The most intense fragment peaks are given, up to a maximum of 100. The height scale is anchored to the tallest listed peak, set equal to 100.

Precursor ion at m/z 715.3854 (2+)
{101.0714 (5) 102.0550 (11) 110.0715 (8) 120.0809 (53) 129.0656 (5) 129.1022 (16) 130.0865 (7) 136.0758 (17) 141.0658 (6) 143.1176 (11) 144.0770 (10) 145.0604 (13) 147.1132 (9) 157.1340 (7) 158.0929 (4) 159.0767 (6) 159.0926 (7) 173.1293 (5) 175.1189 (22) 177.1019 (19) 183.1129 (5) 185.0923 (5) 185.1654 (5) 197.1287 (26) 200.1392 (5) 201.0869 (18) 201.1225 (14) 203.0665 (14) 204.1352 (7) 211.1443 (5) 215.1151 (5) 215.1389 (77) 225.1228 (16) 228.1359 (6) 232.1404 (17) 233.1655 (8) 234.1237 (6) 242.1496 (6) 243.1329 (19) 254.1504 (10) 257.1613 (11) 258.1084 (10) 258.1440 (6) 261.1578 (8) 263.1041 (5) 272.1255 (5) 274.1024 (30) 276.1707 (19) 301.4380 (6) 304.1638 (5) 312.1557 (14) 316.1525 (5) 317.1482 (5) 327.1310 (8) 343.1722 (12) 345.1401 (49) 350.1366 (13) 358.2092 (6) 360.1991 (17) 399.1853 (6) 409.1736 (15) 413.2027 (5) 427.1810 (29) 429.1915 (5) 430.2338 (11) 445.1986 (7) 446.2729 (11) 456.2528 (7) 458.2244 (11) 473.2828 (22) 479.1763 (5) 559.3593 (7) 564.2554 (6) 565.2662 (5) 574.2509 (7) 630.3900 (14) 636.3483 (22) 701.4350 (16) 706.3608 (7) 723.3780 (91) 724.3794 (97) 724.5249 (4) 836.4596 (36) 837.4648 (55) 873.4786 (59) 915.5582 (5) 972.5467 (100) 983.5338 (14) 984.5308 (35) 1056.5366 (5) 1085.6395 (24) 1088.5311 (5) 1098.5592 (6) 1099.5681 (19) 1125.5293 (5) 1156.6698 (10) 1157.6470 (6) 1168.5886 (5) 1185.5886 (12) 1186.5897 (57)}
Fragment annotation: 175.1189 y(1) | 446.2729 y(4) | 559.3593 y(5) | 630.3900 y(6) | 701.4350 y(7) | 873.4786 y(8) | 972.5467 y(9) | 1085.6395 y(10) | 1156.6698 y(11) | 145.0604 b(2) | 274.1024 b(3) | 345.1401 b(4) | 458.2244 b(5) | 158.0929 y(1)-NH3 | 327.1310 b(4)-H2O | 317.1482 a(4) | 258.1084 int(GEA) | 102.0550 imm(E)
Candidates: {"SGEAIVD(cam)AALSALR": "90%"}
Modified residues: carbamidomethylation on D7
Chemical formula: C60H104N18O22
Calculated monoisotopic mass: 1428.7573 Da
Share of listed intensity explained: 25%
Cleavages seen: 10 of 13
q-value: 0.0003
Protein: Protein disulfide-isomerase A6 (PDIA6, A0A9L0RAL3)
Residues: 119-132
Neutral mass: 1428.756 Da

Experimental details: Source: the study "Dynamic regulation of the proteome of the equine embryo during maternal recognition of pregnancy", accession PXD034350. Organism: Equus caballus. The sample: material: embryo (conceptus). Digestion protease: trypsin. Spectra from Q Exactive HF, fragmentation method HCD.